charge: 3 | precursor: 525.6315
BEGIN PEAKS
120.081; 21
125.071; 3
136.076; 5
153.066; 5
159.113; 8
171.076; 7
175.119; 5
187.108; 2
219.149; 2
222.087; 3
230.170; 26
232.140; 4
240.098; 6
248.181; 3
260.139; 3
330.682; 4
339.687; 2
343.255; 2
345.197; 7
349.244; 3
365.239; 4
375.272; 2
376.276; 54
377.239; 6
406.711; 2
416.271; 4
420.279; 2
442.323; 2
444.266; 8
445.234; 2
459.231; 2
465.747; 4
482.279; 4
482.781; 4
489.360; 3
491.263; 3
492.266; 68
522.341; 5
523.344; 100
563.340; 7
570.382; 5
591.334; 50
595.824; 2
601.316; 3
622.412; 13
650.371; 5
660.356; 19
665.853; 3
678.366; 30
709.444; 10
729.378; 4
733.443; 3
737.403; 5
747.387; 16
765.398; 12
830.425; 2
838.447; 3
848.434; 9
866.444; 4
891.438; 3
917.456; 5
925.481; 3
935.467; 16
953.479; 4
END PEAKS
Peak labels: 376.276 y1; 523.344 y2; 622.412 y3; 709.444 y4; 377.239 b1; 492.266 b2; 591.334 b3; 678.366 b4; 765.398 b5; 866.444 b6; 953.479 b7; 660.356 b4-H2O; 747.387 b5-H2O; 848.434 b6-H2O; 935.467 b7-H2O; 349.244 a1; 563.340 a3; 650.371 a4; 737.403 a5; 838.447 a6; 925.481 a7; 159.113 int. VS-CO; 187.108 int. VS; 120.081 Imm-F; 230.170 intact tag
Peptide: (tmt)-FDVSSTSVFK(tmt) (prob. 0.99)
PTMs: a TMT 6/10/11-plex tag on the N-terminus and a TMT 6/10/11-plex tag on K10; Chemical formula: C67[13C]8H117N13[15N]2O21; Monoisotopic mass: 1573.8758 Da; Precursor mass error: -2.0 ppm; Share of listed intensity explained: 78%; Cleavages seen: 9 of 9; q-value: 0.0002; Protein: Protein Niban 2 (NIBAN2, Q96TA1); Location: 421-430

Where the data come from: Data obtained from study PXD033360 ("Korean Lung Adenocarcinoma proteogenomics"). The sample originates from Homo sapiens. Recorded for this sample: material: lung tissue; clinical group: never-smoker lung adenocarcinoma without EGFR or ALK alteration; extract: tryptic peptides, high-pH reversed-phase fraction, global proteome; fraction: 17. Digested with trypsin. The mass spectrometer used was Q Exactive, with HCD as the fragmentation method.